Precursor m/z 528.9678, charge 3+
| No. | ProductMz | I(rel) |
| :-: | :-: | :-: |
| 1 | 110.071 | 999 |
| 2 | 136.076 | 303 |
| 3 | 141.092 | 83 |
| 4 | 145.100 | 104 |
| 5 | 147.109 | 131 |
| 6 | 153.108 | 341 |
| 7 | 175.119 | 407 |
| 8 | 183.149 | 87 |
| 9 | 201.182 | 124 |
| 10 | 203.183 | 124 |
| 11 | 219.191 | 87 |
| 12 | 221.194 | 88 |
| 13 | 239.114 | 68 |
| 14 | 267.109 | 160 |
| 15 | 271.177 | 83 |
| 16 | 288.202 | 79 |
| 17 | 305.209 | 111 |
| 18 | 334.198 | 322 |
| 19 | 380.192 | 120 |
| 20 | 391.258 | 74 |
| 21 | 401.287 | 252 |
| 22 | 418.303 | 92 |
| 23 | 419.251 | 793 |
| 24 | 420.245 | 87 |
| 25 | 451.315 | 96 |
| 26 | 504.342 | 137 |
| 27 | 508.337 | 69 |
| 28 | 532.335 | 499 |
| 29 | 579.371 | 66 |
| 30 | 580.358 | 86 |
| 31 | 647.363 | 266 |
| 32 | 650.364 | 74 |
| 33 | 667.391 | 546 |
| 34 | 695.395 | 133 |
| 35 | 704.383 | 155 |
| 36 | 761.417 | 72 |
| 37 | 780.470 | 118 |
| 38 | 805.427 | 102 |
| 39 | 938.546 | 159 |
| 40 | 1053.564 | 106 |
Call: (+304.21)-NLN(+0.98)GTLHELLR [confident]
Calculated mass: 1583.8938 Da
Precursor error: -7.7 ppm
Matched intensity: 72%
Backbone bonds with an ion: 9 of 10
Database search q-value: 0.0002
Stretches of unproven order: H7-E8
Identified fragments: 110.071 = imm(H), 419.251 = b1, 667.391 = y5, 532.335 = b2, 175.119 = y1, 334.198 = y5++, 647.363 = b3, 401.287 = y3, 267.109 = internal HE, 938.546 = y8, 704.383 = b4, 504.342 = a2, 380.192 = internal LHE, 780.470 = y6, 305.209 = cleaved tag, 1053.564 = y9, 805.427 = b5, 271.177 = y2-NH3, 288.202 = y2, 650.364 = y5-NH3, 391.258 = a1, 239.114 = internal HE-CO

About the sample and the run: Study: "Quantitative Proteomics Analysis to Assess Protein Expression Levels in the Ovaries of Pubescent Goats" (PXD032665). Source organism: Capra hircus. Proteins were digested with trypsin. Which instrument? Q Exactive HF.